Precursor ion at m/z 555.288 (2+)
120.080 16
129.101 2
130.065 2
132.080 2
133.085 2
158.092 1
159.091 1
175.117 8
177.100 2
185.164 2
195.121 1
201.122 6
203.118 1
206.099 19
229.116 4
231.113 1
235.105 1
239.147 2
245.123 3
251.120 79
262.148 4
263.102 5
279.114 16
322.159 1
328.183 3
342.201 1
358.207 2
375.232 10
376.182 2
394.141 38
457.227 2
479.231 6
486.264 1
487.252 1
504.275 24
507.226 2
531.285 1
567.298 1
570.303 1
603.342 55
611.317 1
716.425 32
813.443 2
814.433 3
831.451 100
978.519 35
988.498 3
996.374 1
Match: MFDIVELSR, probability 99%
Modified residues: none | Elemental formula: C49H80N12O15S | Matched intensity: 91% | Bond coverage: 8 of 8 | Observed mass: 1108.561 Da
Assigned peaks:
120.080 → F immonium
158.092 → y1-NH3+
175.117 → y1+
201.122 → int LS
229.116 → int DI
235.105 → int FD-CO
245.123 → y2-NH3+
251.120 → a2+
262.148 → y2+
263.102 → int FD
279.114 → b2+
328.183 → int DIV
342.201 → int IVE
358.207 → y3-NH3+
375.232 → y3+
376.182 → int FDI
394.141 → b3+
457.227 → int DIVE
479.231 → a4+
486.264 → y4-H2O+
487.252 → y4-NH3+
504.275 → y4+
507.226 → b4+
603.342 → y5+
716.425 → y6+
813.443 → y7-H2O+
814.433 → y7-NH3+
831.451 → y7+
978.519 → y8+

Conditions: Digestion of the proteins employed trypsin. Fragmentation by HCD; spectra measured on Orbitrap Exploris 480.